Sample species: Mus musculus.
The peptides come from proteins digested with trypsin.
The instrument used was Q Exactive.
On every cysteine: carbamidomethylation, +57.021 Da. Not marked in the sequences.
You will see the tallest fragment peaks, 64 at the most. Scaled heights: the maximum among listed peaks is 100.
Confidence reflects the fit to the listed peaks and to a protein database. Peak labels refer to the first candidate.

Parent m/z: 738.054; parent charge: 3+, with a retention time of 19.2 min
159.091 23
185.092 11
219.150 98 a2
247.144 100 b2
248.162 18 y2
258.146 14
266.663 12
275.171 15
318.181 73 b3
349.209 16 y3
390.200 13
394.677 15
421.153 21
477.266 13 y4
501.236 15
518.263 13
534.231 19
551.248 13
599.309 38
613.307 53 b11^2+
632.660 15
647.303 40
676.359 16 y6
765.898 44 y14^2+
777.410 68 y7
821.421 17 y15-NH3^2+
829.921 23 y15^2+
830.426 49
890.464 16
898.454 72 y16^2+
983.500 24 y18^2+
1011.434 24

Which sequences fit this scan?
VFAVHQGRESNPLTAQQTTK (very strong)